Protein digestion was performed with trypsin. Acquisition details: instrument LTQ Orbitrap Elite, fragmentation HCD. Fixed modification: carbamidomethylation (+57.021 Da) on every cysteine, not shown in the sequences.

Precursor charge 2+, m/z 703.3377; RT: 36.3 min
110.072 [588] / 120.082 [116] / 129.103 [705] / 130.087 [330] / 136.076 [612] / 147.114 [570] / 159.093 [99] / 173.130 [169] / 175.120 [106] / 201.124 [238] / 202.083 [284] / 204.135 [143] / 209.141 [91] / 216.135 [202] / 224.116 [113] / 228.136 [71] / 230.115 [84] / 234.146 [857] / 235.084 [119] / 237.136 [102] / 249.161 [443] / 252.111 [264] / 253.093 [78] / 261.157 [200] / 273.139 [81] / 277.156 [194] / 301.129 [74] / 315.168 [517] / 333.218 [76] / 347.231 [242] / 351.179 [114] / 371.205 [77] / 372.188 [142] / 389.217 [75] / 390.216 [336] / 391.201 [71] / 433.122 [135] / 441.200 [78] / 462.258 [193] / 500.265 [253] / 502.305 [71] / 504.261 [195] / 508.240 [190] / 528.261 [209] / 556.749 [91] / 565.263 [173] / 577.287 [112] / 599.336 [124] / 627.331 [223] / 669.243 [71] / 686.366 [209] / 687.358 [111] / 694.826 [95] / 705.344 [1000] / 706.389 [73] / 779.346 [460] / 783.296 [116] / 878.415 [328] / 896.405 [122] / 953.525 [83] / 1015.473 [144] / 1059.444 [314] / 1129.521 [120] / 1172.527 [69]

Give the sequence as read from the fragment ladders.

The precursor ion (m/z 703.3377, charge 2+) has a neutral mass of 1404.661 Da.

Start at 19.018 (water plus a proton) and follow the y series from the C-terminus:
y1 147.114: +128.096 = K
y2 234.146: +87.032 = S
y3 347.231: +113.085 = L/I
y4 462.258: +115.027 = D
y5 577.287: +115.029 = D
y7 779.346: +202.059 = a mass that would fit A + M, or D + S
y8 878.415: +99.069 = V
y9 1015.473: +137.058 = H
y10 1129.521: +114.048 = N
From the last y ion up to MH+: 276.15 = a mass that would fit L/I + Y

With a proton (1.007) as the starting point, the b ladder from the N-terminus reads:
b2 277.156: +276.149 = a mass that would fit L/I + Y
b3 391.201: +114.045 = N
b4 528.261: +137.060 = H
b5 627.331: +99.070 = V
b ion 1059.444: +432.113 = a gap of unknown composition
b ion 1172.527: +113.083 = L/I
From the end of the b ladder to the whole peptide (MH+, less water): 215.13 = a mass that would fit K + S

The steps fix (276.149 Da)NHV(202.059 Da)DDLSK, where a mass stands for residues that they leave open. L stands for leucine or isoleucine, which have the same mass.

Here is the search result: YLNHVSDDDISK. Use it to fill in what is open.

The gap of 276.149 is YL, calculated 276.147.
The gap of 202.059 is SD, calculated 202.059.
The peptide's calculated mass is 1404.652 Da.

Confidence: 0.99
What each peak is: [(110.072, "immonium H"), (129.103, "y1-18"), (130.087, "y1-17"), (136.076, "immonium Y"), (147.114, "y1"), (173.130, "internal-IS-28"), (201.124, "internal-IS"), (209.141, "internal-HV-28"), (216.135, "y2-18"), (224.116, "internal-NH-28"), (228.136, "internal-LN"), (234.146, "y2"), (237.136, "internal-HV"), (249.161, "a2"), (252.111, "internal-NH"), (277.156, "b2"), (347.231, "y3"), (351.179, "internal-NHV"), (391.201, "b3"), (433.122, "internal-SDDD"), (462.258, "y4"), (500.265, "a4"), (508.240, "y9(2+)"), (528.261, "b4"), (556.749, "y10-17(2+)"), (565.263, "y10(2+)"), (577.287, "y5"), (599.336, "a5"), (627.331, "b5"), (694.826, "p-17(2+)"), (779.346, "y7"), (878.415, "y8"), (1015.473, "y9"), (1059.444, "b9"), (1129.521, "y10"), (1172.527, "b10")]